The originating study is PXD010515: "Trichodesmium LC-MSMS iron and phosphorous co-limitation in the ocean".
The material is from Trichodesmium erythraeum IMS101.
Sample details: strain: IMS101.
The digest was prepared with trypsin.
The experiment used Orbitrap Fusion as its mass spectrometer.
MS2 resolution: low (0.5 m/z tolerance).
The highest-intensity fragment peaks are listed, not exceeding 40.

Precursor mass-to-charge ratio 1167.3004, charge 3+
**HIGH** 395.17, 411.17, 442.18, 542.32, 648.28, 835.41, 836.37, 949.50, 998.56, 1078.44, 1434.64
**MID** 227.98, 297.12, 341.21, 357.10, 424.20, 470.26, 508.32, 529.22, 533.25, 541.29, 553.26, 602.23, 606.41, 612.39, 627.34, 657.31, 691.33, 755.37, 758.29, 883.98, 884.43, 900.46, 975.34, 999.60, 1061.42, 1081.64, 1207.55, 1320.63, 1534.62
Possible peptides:
#1 KEVLAASSIVNNSLINLSLVNLEENPTEIFTK, 0.90
PTMs: none
Chemical formula: C155H259N39O52
Precursor error: -0.8 ppm
Matched intensity: 48%
Backbone bonds with an ion: 15 of 31
Protein: 1-deoxy-D-xylulose 5-phosphate reductoisomerase (dxr, Q119E5)
Measured neutral mass: 3498.879 Da
Order not shown by the fragments: K1-V3, S7-V10, N11-S13, L14-L17, S18-V20, P26-E28, F30-K32
What each peak is:
357.10  b3
395.17  y3
470.26  b4
508.32  y4
541.29  b5
612.39  b6
657.31  b13++
835.41  y7
836.37  y7 13C
884.43  b17++
949.50  y8
998.56  b10
999.60  b10 13C
1078.44  y9
1207.55  y10
1320.63  y11
1434.64  y12